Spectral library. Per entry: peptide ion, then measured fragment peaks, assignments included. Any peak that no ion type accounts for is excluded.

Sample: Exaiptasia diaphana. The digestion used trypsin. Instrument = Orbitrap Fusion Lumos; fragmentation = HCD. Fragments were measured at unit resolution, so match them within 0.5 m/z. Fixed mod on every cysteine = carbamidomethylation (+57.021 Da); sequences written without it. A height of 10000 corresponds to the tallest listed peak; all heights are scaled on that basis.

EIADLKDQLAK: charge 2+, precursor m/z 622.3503
    [129.09, 8758] <y1-H2O>
    [147.09, 4500] <y1>
    [215.11, 8818] <a2>
    [218.15, 2486] <y2>
    [243.14, 2740] <b2>
    [408.21, 2844] <y7^2+>
    [411.17, 1978] <b4-H2O>
    [501.43, 5914] <y9^2+>
    [574.28, 2336] <y5>
    [613.66, 10000] <precursor-H2O^2+>
    [702.31, 3504] <y6>
    [703.32, 1955] <y6 isotope>
    [767.30, 1957] <b7-H2O>
    [785.27, 1962] <b7>
    [815.34, 3277] <y7>
    [930.39, 2528] <y8>
    [1001.42, 6980] <y9>
    [1002.40, 3926] <y9 isotope>
Match probability: 99%

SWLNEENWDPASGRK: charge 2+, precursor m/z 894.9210
    [129.10, 2290] <y1-H2O>
    [147.11, 974] <y1>
    [159.00, 1424] <imm. W>
    [246.11, 2516] <a2>
    [274.08, 4566] <b2>
    [387.18, 1327] <b3>
    [615.31, 10000] <y6>
    [616.32, 2976] <y6 isotope>
    [730.27, 1903] <y7>
    [758.27, 1540] <y13^2+>
    [916.33, 1240] <y8>
    [1030.31, 1671] <y9>
    [1159.41, 1616] <y10>
    [1160.40, 927] <y10 isotope>
Match probability: 99%

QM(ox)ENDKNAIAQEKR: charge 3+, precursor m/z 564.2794
    [175.04, 1645] <y1>
    [259.03, 1296] <b2-NH3>
    [303.23, 1879] <y2>
    [316.25, 1518] <y5^2+>
    [429.48, 1448] <y11^3+ or b7-H2O^2+>
    [432.19, 1545] <y3>
    [456.36, 1538] <y8-H2O^2+>
    [529.29, 2415] <y9^2+>
    [558.26, 7319] <precursor-H2O^3+>
    [631.25, 10000] <y5>
    [632.24, 3350] <y5 isotope>
    [708.58, 2243] <y12^2+>
    [744.31, 3333] <y6>
    [745.33, 1488] <y6 isotope>
    [815.37, 2052] <y7>
    [929.42, 1494] <y8>
Match probability: 99%

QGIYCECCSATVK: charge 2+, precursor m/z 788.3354
    [129.06, 3366] <y1-H2O>
    [136.07, 7121] <imm. Y>
    [147.05, 3345] <y1>
    [168.01, 1368] <b2-H2O>
    [186.04, 4686] <b2>
    [246.11, 1401] <y2>
    [281.10, 1210] <b3-H2O>
    [282.09, 2246] <b3-NH3>
    [299.09, 6549] <b3>
    [347.08, 2052] <y3>
    [418.18, 1775] <y4>
    [445.21, 1677] <b4-NH3>
    [462.16, 1207] <b4>
    [557.60, 2073] <y9^2+>
    [639.23, 1740] <y10^2+>
    [665.25, 2399] <y6>
    [734.19, 1696] <b6-NH3>
    [779.44, 10000] <precursor-H2O^2+>
    [825.25, 4238] <y7>
    [826.25, 2315] <y7 isotope>
    [936.32, 1380] <y8-H2O>
    [954.27, 5554] <y8>
    [955.29, 2761] <y8 isotope>
    [1114.35, 6958] <y9>
    [1115.29, 3885] <y9 isotope>
    [1277.42, 4231] <y10>
    [1278.35, 2652] <y10 isotope>
Match probability: 99%

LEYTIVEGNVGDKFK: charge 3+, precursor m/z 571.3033
    [120.04, 5748] <imm. F>
    [129.02, 7650] <y1-H2O>
    [136.02, 5646] <imm. Y>
    [147.11, 3934] <y1>
    [215.12, 10000] <a2>
    [243.05, 7345] <b2>
    [546.95, 4578] <y10^2+>
    [594.21, 3580] <y5>
    [602.29, 4786] <b5-H2O>
    [603.40, 5864] <y11^2+>
    [735.44, 5136] <y13^2+>
    [864.30, 5044] <y8>
    [993.34, 5447] <y9>
    [994.35, 3660] <y9 isotope>
    [1092.43, 4442] <y10>
Match probability: 99%

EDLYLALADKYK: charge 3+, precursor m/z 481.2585
    [129.12, 3863] <y1-H2O>
    [136.02, 10000] <imm. Y>
    [147.08, 2663] <y1>
    [227.08, 1932] <b2-H2O>
    [277.07, 2780] <y4^2+>
    [369.29, 2560] <y6^2+>
    [404.87, 2704] <y7^2+>
    [410.20, 1914] <b7^2+>
    [436.22, 1481] <b8-H2O^2+>
    [438.18, 2267] <y3>
    [445.35, 1697] <b8^2+>
    [461.33, 3451] <y8^2+>
    [475.16, 1442] <precursor-H2O^3+>
    [503.18, 1933] <b4-H2O or b9^2+>
    [542.91, 2700] <y9^2+>
    [553.16, 1983] <y4>
    [624.30, 5026] <y5>
    [625.32, 2131] <y5 isotope>
    [737.30, 3944] <y6>
    [738.30, 2077] <y6 isotope>
    [808.34, 6394] <y7>
    [809.34, 3207] <y7 isotope>
    [921.40, 1737] <y8>
Match probability: 99%